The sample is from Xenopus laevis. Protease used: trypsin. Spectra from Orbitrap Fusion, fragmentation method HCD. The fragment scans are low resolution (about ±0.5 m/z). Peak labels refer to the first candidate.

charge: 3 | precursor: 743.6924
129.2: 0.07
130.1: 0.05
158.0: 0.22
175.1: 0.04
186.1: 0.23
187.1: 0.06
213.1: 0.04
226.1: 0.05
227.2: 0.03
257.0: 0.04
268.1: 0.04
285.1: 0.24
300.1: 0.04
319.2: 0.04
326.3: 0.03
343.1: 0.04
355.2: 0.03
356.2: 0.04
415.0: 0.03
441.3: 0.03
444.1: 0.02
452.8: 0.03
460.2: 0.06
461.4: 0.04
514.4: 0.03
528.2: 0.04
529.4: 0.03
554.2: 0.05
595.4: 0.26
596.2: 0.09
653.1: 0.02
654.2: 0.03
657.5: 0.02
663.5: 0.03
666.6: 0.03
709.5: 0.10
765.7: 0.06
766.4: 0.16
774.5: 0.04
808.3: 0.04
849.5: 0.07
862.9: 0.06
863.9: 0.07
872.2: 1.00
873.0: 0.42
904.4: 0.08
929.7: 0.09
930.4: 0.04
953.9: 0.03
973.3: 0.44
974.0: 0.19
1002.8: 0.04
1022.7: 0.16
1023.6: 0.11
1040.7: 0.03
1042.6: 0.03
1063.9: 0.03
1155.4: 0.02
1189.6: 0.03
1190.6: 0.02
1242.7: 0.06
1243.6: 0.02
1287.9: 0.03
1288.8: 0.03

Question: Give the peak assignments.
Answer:
m/z 175.1: y1 +R
m/z 460.2: y3 +ER
m/z 904.4: y7
m/z 452.8: y7++
m/z 1189.6: y10 +GLD
m/z 595.4: y10++
m/z 709.5: y12++ +LD
m/z 872.2: y15++ +PDI
m/z 929.7: y16++ +D
m/z 973.3: y17++ +S
m/z 1022.7: y18++ +V
m/z 186.1: b2 +NA
m/z 285.1: b3 +V
m/z 663.5: b13++
m/z 268.1: b3-NH3
m/z 355.2: b4-NH3
m/z 158.0: a2 or y1-NH3
m/z 1190.6: y10 iso1

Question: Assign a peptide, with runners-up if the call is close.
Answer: NAVSDPDILDGLDLSEDERR (99%)

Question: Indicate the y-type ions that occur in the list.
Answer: y1, y3, y7, y10, y12, y15, y16, y17 and y18.

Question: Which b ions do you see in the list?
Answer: b2, b3 and b13.

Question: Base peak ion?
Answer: The peak at m/z 872.2 comes from y15++, that is, the last 15 residues (PDILDGLDLSEDERR), charge 2+.

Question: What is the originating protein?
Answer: Eukaryotic translation initiation factor 2 subunit 1 (eif2s1, Q7ZTK4), residues 155 to 174.